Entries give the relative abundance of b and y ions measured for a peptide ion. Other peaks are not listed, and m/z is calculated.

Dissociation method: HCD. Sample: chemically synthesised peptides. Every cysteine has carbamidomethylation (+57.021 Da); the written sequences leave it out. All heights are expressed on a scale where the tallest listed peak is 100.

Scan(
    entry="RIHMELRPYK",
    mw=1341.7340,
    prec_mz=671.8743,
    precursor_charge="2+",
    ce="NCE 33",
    mz_values=np.array([147.113, 334.171, 407.229, 468.763, 517.290, 537.282, 563.330, 598.821, 667.334, 676.414, 780.419, 805.457, 936.497, 936.520, 1073.556, 1186.640]),
    intensity_values=np.array([25.0, 14.0, 42.3, 100.0, 13.6, 29.3, 10.4, 20.9, 79.2, 72.5, 13.0, 13.3, 38.2, 38.2, 25.6, 26.4]),
    label=["y1", "b5^2", "y3", "b7^2", "b8^2", "y8^2", "y4", "b9^2", "b5", "y5", "b6", "y6", "y7", "b7", "y8", "y9"]
)

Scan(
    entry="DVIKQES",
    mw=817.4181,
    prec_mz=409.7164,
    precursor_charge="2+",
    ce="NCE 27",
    mz_values=np.array([106.050, 215.103, 302.669, 328.187, 363.151, 456.282, 491.246, 584.340, 604.330, 713.383]),
    intensity_values=np.array([37.7, 37.8, 2.8, 4.3, 17.5, 1.8, 35.1, 5.5, 100.0, 10.8]),
    label=["y1", "b2", "y5^2", "b3", "y3", "b4", "y4", "b5", "y5", "b6"]
)

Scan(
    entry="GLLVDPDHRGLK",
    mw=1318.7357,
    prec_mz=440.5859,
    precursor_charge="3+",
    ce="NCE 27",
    mz_values=np.array([147.113, 159.113, 171.113, 284.197, 305.693, 411.733, 469.246, 518.780, 575.322, 610.378, 822.458, 937.485]),
    intensity_values=np.array([14.6, 2.3, 21.5, 9.5, 10.0, 100.0, 40.0, 60.0, 96.6, 10.5, 17.3, 8.1]),
    label=["y1", "y3^2", "b2", "b3", "y5^2", "y7^2", "y8^2", "y9^2", "y10^2", "y5", "y7", "y8"]
)

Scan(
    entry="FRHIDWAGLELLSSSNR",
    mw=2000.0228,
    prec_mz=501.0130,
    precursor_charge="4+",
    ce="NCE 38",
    mz_values=np.array([175.119, 289.162, 304.177, 335.177, 376.194, 428.217, 441.236, 463.226, 463.735, 492.246, 548.788, 550.258, 554.320, 613.309, 663.342, 669.347, 855.426, 926.463, 983.485, 1096.569, 1225.611]),
    intensity_values=np.array([24.6, 3.5, 3.8, 4.5, 13.9, 9.7, 7.7, 33.1, 15.4, 46.4, 11.3, 100.0, 5.7, 9.2, 22.4, 30.0, 6.6, 8.7, 37.7, 5.7, 12.0]),
    label=["y1", "y2", "b2", "b5^2", "y3", "b6^2", "b3", "y4", "b7^2", "b8^2", "b9^2", "y5", "b4", "b10^2", "y6", "b5", "b6", "b7", "b8", "b9", "b10"]
)